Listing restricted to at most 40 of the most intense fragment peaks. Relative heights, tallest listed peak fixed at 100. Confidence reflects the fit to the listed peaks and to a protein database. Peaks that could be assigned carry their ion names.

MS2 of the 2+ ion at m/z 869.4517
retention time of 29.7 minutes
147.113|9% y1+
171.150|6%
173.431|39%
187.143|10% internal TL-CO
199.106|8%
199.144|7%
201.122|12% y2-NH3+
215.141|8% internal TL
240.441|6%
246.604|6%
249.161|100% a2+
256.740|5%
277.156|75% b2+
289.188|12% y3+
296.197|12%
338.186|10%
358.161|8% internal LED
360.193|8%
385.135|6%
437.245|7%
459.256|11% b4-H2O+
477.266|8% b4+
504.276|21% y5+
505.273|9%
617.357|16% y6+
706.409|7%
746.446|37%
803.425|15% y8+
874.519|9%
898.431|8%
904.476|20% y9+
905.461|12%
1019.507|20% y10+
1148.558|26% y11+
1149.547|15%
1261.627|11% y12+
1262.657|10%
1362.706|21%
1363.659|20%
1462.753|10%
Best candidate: YIVTLEDTGELSQAAK - 99%
Mods: none
Theoretical neutral mass: 1736.8832 Da
Mass error: +3.2 ppm
Cleavages seen: 10 of 15
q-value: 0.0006
From protein: Outer membrane autotransporter barrel domain protein (HMPREF0397_2102, D5RFW7)
Observed mass: 1736.889 Da

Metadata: Sample source (organism): Fusobacterium nucleatum subsp. nucleatum ATCC 23726. Sample conditions: strain: ATCC 23726. Digested with trypsin. For these measurements the instrument was Orbitrap Fusion and fragmentation was done by HCD.